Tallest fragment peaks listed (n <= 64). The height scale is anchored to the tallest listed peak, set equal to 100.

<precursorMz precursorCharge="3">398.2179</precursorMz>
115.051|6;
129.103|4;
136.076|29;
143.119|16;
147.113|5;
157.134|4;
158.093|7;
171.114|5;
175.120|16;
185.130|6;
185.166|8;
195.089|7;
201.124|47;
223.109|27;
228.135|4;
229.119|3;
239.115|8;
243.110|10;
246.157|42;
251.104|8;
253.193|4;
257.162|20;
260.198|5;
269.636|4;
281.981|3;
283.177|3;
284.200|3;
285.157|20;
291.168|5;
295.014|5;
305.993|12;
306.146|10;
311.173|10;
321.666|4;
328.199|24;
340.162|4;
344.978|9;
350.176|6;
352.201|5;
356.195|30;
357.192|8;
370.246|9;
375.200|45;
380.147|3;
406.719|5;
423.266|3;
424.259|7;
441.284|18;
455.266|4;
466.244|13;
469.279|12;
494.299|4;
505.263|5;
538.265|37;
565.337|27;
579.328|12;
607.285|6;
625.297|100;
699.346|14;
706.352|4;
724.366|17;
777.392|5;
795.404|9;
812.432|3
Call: GGGIIAVSYEAR - 0.99
Mods: none; Monoisotopic mass: 1191.6248 Da; Matched intensity: 59%; Bonds covered: 9 of 11; Protein match: DNA polymerase eta (POLH, Q9Y253); Location: 44-55; Organism: Homo sapiens; Neutral mass: 1191.632 Da; Residues the ladder does not order: G3-I4
Annotation:
y5: 625.297
y3: 375.200
y2: 246.157
y4: 538.265
immonium Y: 136.076
internal SY-CO: 223.109
b4: 285.157
a4: 257.162
a6: 441.284
y6: 724.366
y1: 175.120
internal GI-CO: 143.119
b6: 469.279
y7: 795.404
y3-H2O: 357.192
internal SY: 251.104
y1-NH3: 158.093
y5-H2O: 607.285
b2: 115.051
internal IA: 185.130
y7-H2O: 777.392
internal GI: 171.114
y4++: 269.636
internal GGI: 228.135
y6-H2O: 706.352
internal IA-CO: 157.134
internal GII: 284.200
internal SYE: 380.147

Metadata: The sample was taken from Homo sapiens. Digestion: trypsin. Fragmentation method: HCD.